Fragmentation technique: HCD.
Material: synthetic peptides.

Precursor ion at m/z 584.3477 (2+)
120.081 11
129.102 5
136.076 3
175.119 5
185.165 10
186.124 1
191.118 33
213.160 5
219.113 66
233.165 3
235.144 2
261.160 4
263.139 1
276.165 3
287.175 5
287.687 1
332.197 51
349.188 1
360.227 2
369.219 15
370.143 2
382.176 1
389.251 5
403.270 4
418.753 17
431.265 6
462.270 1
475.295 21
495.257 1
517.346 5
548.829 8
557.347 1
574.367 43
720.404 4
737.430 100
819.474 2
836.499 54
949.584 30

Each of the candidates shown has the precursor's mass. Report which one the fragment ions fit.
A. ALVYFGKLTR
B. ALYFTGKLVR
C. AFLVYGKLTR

Result: C, AFLVYGKLTR.

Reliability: high
Peak assignments:
m/z 120.08: immonium F
m/z 136.08: immonium Y
m/z 175.12: y1
m/z 185.17: LV-CO internal
m/z 186.12: GK internal
m/z 191.12: a2
m/z 213.16: LV internal
m/z 219.11: b2
m/z 233.17: FL-CO internal
m/z 235.14: VY-CO internal
m/z 261.16: FL internal
m/z 263.14: VY internal
m/z 276.17: y2
m/z 287.69: y5(2+)
m/z 332.20: b3
m/z 349.19: YGK internal
m/z 360.23: FLV internal
m/z 369.22: y6(2+)
m/z 389.25: y3
m/z 403.27: a4
m/z 418.75: y7(2+)
m/z 431.27: b4
m/z 462.27: YGKL internal
m/z 475.30: y8(2+)
m/z 517.35: y4
m/z 548.83: y9(2+)
m/z 574.37: y5
m/z 720.40: y6-NH3
m/z 737.43: y6
m/z 819.47: y7-NH3
m/z 836.50: y7
m/z 949.58: y8